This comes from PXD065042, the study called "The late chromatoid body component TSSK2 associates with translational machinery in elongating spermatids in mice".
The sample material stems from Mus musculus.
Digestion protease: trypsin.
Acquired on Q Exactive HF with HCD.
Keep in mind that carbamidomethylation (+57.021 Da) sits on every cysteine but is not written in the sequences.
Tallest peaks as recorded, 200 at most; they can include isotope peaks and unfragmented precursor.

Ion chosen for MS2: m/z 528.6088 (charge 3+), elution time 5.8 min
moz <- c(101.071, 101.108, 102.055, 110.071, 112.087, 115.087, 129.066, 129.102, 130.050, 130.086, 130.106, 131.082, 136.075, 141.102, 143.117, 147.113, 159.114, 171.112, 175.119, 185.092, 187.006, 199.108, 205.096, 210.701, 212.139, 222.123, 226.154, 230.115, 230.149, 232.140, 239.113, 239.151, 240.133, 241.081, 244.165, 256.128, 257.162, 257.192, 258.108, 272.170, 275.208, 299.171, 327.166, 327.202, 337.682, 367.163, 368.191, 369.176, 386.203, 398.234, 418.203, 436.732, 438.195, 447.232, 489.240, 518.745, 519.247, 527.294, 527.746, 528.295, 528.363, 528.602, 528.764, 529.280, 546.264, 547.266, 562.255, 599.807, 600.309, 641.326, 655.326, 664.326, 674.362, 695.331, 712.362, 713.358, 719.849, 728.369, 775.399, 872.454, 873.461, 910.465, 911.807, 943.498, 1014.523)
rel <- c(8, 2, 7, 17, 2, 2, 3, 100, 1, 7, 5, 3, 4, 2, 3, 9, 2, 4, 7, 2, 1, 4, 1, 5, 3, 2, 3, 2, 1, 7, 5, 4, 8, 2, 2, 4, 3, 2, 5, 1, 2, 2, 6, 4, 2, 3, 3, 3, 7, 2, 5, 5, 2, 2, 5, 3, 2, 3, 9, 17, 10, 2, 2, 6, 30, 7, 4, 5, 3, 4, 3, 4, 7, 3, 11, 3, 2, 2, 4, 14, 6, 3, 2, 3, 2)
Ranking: {"KQEPSAAPTKGAGEGR": "99%"}
Intensity explained: 44%
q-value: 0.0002
Protein match: Protein phosphatase 1 regulatory subunit 12B (Ppp1r12b, Q8BG95)
Species: Mus musculus
Measured neutral mass: 1582.805 Da
Fragment ions:
  101.07 Imm-Q
  101.11 a1
  102.06 Imm-E
  112.09 Imm-R-NH3
  175.12 y1
  185.09 b3-NH3²⁺
  230.12 int SAA
  232.14 y2
  239.15 b2-H2O
  240.13 b2-NH3
  256.13 int PSA
  257.16 b2
  258.11 int AGE
  327.17 int PSAA
  327.20 int PTK
  337.68 y7²⁺
  368.19 b3-H2O
  369.18 b3-NH3
  386.20 b3
  418.20 y4
  436.73 y9²⁺
  489.24 y5
  546.26 y6
  547.27 y6 M+1
  599.81 y13²⁺
  600.31 y13²⁺ M+1
  641.33 b6
  655.33 y14-H2O²⁺
  664.33 y14²⁺
  674.36 y7
  695.33 b7-NH3
  712.36 b7
  713.36 b7 M+1
  719.85 y15-NH3²⁺
  728.37 y15²⁺
  775.40 y8
  872.45 y9
  873.46 y9 M+1
  910.47 b9
  943.50 y10
  1014.52 y11